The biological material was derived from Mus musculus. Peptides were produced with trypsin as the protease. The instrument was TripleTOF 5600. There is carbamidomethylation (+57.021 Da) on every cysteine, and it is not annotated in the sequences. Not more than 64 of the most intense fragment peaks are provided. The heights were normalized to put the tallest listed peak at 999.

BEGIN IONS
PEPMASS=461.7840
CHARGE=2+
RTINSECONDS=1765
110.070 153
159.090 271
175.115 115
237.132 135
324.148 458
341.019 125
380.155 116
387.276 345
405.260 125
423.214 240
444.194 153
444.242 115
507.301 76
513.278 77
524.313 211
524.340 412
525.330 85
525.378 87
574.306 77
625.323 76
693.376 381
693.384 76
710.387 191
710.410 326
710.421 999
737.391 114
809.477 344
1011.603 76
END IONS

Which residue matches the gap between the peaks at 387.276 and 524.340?
Delta = 137.064; match: histidine (H) (residue mass 137.059).

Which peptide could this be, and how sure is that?
IVWHVIR (almost certain)

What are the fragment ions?
387.28,y3+
524.34,y4+
710.41,y5+
809.48,y6+
507.30,y4-NH3+
693.38,y5-NH3+
423.21,VWH internal
110.07,imm H
159.09,imm W